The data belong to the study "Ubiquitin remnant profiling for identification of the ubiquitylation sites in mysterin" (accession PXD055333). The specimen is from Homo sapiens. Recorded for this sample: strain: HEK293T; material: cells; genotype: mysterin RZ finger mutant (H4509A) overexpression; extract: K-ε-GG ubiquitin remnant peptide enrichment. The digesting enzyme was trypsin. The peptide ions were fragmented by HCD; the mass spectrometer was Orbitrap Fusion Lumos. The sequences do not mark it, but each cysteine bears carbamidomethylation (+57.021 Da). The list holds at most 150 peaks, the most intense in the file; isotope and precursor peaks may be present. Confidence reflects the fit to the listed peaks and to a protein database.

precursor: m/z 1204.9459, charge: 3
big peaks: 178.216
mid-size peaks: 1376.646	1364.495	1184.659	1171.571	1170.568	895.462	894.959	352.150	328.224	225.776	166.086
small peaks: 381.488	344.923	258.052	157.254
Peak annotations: 166.086 = y1, 352.150 = y3, 328.224 = b3, 1184.659 = b11
Proposed sequence: IITITGTQDQIQNAQYLLQNSVK[GG]QYADVEGF (0.60); else something else (0.40)
Measured neutral mass: 3611.816 Da